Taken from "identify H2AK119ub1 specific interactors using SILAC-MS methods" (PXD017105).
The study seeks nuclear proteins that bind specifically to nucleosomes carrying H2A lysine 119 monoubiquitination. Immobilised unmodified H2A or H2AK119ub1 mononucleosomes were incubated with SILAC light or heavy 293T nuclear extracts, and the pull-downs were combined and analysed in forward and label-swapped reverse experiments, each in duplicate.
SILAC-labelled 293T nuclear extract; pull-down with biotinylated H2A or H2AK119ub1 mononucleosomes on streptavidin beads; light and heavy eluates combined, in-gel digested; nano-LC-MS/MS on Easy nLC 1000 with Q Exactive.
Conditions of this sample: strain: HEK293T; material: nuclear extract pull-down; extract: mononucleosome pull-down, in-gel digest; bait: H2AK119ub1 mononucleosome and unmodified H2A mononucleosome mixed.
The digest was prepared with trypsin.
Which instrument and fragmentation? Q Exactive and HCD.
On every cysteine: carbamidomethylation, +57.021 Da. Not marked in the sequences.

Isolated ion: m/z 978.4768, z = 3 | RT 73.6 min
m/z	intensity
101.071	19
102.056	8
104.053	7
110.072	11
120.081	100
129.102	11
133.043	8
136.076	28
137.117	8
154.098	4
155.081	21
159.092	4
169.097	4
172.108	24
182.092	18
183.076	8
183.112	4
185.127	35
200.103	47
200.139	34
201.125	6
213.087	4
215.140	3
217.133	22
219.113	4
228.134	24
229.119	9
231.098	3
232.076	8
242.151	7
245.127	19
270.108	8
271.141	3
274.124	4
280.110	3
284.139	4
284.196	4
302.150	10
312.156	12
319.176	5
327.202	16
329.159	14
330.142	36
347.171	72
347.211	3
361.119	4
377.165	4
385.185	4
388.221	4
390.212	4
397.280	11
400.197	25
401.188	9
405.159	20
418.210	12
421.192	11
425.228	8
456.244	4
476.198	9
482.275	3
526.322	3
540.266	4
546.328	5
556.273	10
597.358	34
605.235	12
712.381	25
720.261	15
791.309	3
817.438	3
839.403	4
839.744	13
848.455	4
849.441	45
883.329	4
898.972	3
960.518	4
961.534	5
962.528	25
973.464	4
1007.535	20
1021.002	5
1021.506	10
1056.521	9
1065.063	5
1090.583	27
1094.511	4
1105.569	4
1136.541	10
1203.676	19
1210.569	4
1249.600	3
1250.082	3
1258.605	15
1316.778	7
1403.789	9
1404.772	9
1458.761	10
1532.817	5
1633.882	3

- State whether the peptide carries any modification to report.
  Yes. Modification entry: a heavy SILAC label on R25.

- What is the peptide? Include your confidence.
  QAFAPFCAEDYTESLLQLHDAEIVR[Label:13C(6)15N(4)] [0.90]

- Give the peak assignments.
  120.081 → F immonium
347.171 → b(3)
200.103 → b(2)
849.441 → y(7)
330.142 → b(3)-NH3
185.127 → y(1)
597.358 → y(5)
136.076 → Y immonium
1090.583 → y(9)
712.381 → y(6)
962.528 → y(8)
400.197 → b(4)-H2O
172.108 → a(2)
217.133 → PF-CO internal
405.159 → PFC internal
101.071 → a(1)
245.127 → PF internal
1203.676 → y(10)
182.092 → b(2)-H2O
720.261 → PFCAED internal
1258.605 → y(21)^2+
329.159 → b(3)-H2O
605.235 → PFCAE internal
418.210 → b(4)
397.280 → y(3)
110.072 → H immonium
1021.506 → y(17)^2+ isotope
1136.541 → y(19)^2+
1056.521 → y(18)^2+
401.188 → b(4)-NH3
476.198 → APFC internal
1403.789 → y(12)
232.076 → CA internal
425.228 → y(7)^2+
102.056 → E immonium
133.043 → C(cam) immonium
183.076 → b(2)-NH3
242.151 → LQ internal
1316.778 → y(11)
201.125 → SL internal
319.176 → a(3)
1021.002 → y(17)^2+
1532.817 → y(13)
213.087 → TE-H2O internal
284.196 → y(2)
361.119 → CAE internal
390.212 → a(4)
183.112 → SL-H2O internal
169.097 → AP internal
219.113 → AF internal
231.098 → TE internal
1249.600 → y(21)-H2O^2+
1250.082 → y(21)-NH3^2+
898.972 → y(15)^2+
1633.882 → y(14)
817.438 → y(14)^2+
526.322 → y(4)